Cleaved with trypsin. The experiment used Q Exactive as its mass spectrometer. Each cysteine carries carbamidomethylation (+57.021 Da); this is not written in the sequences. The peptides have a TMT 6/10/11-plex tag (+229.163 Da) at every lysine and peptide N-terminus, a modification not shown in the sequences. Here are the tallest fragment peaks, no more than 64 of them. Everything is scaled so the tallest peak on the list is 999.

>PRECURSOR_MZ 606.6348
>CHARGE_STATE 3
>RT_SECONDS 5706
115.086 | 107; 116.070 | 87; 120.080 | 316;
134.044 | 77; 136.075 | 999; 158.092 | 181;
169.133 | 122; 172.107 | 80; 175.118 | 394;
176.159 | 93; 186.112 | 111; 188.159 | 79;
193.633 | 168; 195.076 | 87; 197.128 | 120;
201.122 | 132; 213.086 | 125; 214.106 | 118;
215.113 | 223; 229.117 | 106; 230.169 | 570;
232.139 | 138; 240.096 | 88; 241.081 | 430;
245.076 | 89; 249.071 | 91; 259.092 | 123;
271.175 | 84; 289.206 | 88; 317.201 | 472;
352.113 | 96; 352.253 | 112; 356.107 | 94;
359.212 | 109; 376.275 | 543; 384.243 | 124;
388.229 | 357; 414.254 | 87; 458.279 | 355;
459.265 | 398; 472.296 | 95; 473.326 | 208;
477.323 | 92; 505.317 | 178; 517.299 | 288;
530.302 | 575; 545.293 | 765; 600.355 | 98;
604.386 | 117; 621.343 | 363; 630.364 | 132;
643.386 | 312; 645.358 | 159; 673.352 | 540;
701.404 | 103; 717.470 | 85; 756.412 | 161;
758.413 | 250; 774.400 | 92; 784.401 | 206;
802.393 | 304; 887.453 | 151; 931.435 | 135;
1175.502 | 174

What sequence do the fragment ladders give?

In neutral form, the 3+ precursor at m/z 606.6348 has a mass of 1816.883 Da.

Starting from water plus a proton (19.018), the y series reads from the C-terminus:
y1 175.118: +156.100 = R
y2 232.139: +57.021 = G
y(n) 388.229: +156.090 = possibly R, or G + V (order not shown)
y(n) 459.265: +71.036 = A
y(n) 530.302: +71.037 = A
y(n) 643.386: +113.084 = L/I
y(n) 758.413: +115.027 = D
y(n) 887.453: +129.040 = E
The last y ion falls 930.44 short of MH+, which corresponds to unidentified residues

b series, N-terminal residue first, counted from a proton (1.007):
b1 317.201: +316.194 = S with the terminal +229.16
b2 414.254: +97.053 = P
b3 545.293: +131.039 = M
b4 673.352: +128.059 = Q
b5 802.393: +129.041 = E
b6 931.435: +129.042 = E
b8 1175.502: +244.067 = possibly D + E (order not shown)

Result: SPMQEEEDLAA[156.090 Da]GR, incomplete where a mass is shown. L = Leu or Ile.

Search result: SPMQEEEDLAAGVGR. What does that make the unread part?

- GV: calculated 156.090, observed 156.090
Peptide mass: 1816.883 Da (calculated).

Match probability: 99%
Peak assignments:
158.092 y1-NH3
175.118 y1
201.122 internal DL-CO
215.113 y2-NH3
229.117 internal DL
230.169 tag ion
232.139 y2
241.081 internal EE-H2O
245.076 internal ED
259.092 internal EE
289.206 a1
317.201 b1
388.229 y4
414.254 b2
459.265 y5
517.299 a3
530.302 y6
545.293 b3
643.386 y7
645.358 a4
673.352 b4
758.413 y8
774.400 a5
802.393 b5
887.453 y9
931.435 b6
1175.502 b8